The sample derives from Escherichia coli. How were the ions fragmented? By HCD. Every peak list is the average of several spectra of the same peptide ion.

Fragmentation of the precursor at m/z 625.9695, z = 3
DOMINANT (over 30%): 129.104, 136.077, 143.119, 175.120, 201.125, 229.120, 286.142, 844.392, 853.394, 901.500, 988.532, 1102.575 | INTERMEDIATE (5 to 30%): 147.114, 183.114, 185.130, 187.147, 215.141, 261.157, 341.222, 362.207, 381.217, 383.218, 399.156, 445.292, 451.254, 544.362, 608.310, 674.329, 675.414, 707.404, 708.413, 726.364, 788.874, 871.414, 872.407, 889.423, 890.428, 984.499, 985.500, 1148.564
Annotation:
m/z 175.12: y1
m/z 445.29: y4
m/z 544.36: y5
m/z 901.50: y8
m/z 451.25: y8^2+
m/z 988.53: y9
m/z 1102.58: y10
m/z 229.12: b2
m/z 286.14: b3
m/z 608.31: y11-H2O^2+
m/z 381.22: b4-H2O
m/z 201.13: a2
Candidate: IDGLEN[Deamidated]MNSPEMVAAKR
Certainty: 90%
Other possibilities: IDGLENMN[Deamidated]SPEMVAAKR, 5%
Positional isomers that this scan does not fully resolve.
Chemical formula: C77H130N22O28S2
Calculated mass: 1874.8866 Da
Intensity explained: 34%
Cleavages seen: 8 of 16
From protein: Small ribosomal subunit protein uS5 (rpsE, P0A7W1)
Residues: 141-157
Residues the ladder does not order: I1-D2, L4-M7, P10-M12, A14-K16